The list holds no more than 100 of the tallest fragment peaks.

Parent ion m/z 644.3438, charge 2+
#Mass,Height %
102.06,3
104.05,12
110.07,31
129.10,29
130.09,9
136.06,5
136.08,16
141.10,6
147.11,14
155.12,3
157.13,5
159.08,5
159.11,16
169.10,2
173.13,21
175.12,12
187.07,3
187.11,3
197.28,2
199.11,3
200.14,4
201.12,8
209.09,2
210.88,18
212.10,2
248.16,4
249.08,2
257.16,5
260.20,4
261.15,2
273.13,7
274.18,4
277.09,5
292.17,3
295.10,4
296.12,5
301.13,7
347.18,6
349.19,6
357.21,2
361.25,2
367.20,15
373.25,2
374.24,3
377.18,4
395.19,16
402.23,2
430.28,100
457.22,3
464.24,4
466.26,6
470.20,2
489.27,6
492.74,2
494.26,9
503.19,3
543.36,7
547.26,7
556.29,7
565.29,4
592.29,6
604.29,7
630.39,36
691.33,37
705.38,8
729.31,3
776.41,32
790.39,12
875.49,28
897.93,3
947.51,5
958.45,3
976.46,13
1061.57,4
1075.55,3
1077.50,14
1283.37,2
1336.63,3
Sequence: EPSVVALQTDTK
Confidence: very strong
PTMs: none | Formula: C55H94N14O21 | Calculated mass: 1286.6718 Da | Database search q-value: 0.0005
Peak identities:
- a1, 102.06
- y1-H2O, 129.10
- y1-NH3, 130.09
- y1, 147.11
- a2, 199.11
- b2-H2O, 209.09
- y2, 248.16
- b3-H2O, 296.12
- SVVA internal, 357.21
- b4-H2O, 395.19
- y4, 464.24
- b5-H2O, 494.26
- b6-H2O, 565.29
- y5, 592.29
- y6, 705.38
- y7, 776.41
- y8, 875.49
- y10, 1061.57

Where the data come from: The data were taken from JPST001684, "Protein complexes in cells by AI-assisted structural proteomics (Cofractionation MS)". Taxonomy: Bacillus subtilis subsp. subtilis str. 168. Experimental condition: strain: 168. Enzyme: trypsin. The experiment used Q Exactive as its mass spectrometer.